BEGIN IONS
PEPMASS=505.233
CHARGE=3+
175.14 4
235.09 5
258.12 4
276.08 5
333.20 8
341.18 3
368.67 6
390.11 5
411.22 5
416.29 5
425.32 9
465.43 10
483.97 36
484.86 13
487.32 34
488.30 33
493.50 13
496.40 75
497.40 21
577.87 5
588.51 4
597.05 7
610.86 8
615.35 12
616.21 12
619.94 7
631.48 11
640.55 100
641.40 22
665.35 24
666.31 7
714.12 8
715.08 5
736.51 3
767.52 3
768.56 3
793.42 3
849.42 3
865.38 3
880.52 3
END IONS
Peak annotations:
235.09 b2
258.12 y2-H2O
276.08 y2
333.20 y5²⁺
368.67 y6²⁺
416.29 b8-H2O²⁺
425.32 b8²⁺
597.05 y10²⁺
610.86 b11-H2O²⁺
619.94 b11²⁺
631.48 y11-H2O²⁺
640.55 y11²⁺
665.35 y5
666.31 y5+i
714.12 y12²⁺
736.51 y6
849.42 b8
Top hit: SM(+15.99)SQAEKAPYEEK (prob. 0.99)
Formula: C63H100N16O25S | Theoretical neutral mass: 1512.6766 Da | Precursor neutral mass: 1512.677 Da

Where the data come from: Organism of origin: Arabidopsis thaliana. Proteins were cut into peptides with trypsin. Spectra were acquired on LTQ Orbitrap Velos. Low-resolution MS/MS; allow 0.5 m/z on fragment masses.